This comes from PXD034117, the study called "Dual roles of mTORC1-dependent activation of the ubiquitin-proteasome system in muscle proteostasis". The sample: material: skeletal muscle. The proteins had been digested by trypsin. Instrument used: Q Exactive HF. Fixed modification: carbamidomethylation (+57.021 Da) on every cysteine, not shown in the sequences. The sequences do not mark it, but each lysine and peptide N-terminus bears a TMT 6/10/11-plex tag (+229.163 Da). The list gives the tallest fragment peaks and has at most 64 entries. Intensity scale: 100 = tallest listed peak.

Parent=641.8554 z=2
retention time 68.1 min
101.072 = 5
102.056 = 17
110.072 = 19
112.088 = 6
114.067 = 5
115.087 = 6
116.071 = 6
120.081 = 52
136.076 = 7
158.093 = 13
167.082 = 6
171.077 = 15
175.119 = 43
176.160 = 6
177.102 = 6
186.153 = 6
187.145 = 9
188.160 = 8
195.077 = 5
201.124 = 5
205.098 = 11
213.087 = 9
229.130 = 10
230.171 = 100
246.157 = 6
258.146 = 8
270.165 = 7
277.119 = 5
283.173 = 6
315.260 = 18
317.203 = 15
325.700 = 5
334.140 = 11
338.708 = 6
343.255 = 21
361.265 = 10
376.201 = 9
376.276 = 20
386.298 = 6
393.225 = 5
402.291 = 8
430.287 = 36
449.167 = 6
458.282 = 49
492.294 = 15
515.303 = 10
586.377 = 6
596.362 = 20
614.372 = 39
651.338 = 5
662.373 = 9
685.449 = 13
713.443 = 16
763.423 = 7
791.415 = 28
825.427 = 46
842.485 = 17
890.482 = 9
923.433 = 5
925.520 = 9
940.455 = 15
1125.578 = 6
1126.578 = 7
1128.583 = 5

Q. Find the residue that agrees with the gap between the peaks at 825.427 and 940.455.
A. The two peaks differ by 115.028; this matches aspartate (D), residue mass 115.027.

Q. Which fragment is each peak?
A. 175.119 = y1+, 825.427 = y7+, 940.455 = y8+, 343.255 = b1+, 458.282 = b2+, 515.303 = b3+, 662.373 = b4+, 158.093 = y1-NH3+, 923.433 = y8-NH3+, 315.260 = a1+, 430.287 = a2+, 112.088 = imm R-NH3, 120.081 = imm F, 230.171 = whole tag

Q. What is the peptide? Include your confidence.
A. LDGFSVLM[Oxidation]R
Confidence: very likely, 95%

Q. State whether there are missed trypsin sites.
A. No missed cleavages.